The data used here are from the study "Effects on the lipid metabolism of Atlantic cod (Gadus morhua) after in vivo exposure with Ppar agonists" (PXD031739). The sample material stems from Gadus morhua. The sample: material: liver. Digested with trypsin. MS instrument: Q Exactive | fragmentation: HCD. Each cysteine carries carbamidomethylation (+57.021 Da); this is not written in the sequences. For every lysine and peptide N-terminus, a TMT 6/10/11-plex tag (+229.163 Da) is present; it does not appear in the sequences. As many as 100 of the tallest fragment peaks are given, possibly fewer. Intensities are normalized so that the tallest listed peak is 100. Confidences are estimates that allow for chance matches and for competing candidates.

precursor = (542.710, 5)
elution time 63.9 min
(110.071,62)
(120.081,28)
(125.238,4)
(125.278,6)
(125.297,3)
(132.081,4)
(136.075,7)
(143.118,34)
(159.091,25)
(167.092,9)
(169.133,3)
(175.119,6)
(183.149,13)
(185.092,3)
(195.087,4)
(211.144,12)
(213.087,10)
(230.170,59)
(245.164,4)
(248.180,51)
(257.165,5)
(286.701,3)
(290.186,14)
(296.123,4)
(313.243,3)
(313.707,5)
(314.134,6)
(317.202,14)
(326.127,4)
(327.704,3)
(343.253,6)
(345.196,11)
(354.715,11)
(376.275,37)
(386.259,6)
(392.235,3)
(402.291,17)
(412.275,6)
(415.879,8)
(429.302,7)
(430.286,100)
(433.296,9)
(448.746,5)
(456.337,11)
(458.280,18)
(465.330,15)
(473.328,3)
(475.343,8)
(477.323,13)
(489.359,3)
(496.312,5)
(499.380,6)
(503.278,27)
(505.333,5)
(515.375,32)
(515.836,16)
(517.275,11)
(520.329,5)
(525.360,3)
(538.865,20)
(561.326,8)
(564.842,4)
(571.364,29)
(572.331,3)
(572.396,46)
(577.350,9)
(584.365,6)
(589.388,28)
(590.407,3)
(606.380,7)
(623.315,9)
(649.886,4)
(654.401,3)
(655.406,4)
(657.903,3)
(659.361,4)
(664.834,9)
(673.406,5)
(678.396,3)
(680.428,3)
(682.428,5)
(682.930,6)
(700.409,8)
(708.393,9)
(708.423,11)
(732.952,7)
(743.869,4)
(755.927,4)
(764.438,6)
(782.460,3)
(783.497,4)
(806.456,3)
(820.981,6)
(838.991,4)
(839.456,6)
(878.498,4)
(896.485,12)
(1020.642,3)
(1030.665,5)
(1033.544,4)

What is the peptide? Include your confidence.
DLLHMGHPDTWTFKPVK (confidence 0.99)

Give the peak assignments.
{"a2": 430.286, "H immonium": 110.071, "whole tag": 230.170, "y3": 572.396, "y1": 376.275, "b3": 571.364, "F immonium": 120.081, "y6++": 589.388, "W immonium": 159.091, "y5++": 538.865, "b2": 458.280, "y4++": 465.330, "a1": 317.202, "b6": 896.485, "b1": 345.196, "b4": 708.423, "b7++": 517.275, "b4++": 354.715, "internal PD": 213.087, "b9++": 623.315, "b10-H2O++": 664.834, "internal GH-CO": 167.092, "y2": 475.343, "b9+++": 415.879, "internal TFK": 606.380, "y8++": 732.952, "internal PDT": 314.134, "b5": 839.456, "y7++ isotope": 682.930, "internal FK": 505.333, "b6++": 448.746, "y7++": 682.428, "internal HMG": 326.127, "b7": 1033.544, "internal PDT-H2O": 296.123, "internal GH": 195.087, "y10++": 838.991, "internal PD-CO": 185.092, "y3++": 286.701, "a4": 680.428}

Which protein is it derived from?
Phospholipase B-like (plbd2, A0A8C5AKA5), residues 540 to 556.

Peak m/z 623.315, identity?
The peak at m/z 623.315 is assigned to b9++, which represents the first 9 residues (DLLHMGHPD), charge 2+.

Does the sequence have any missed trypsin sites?
None.

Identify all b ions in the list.
b1, b2, b3, b4, b5, b6, b7 and b9.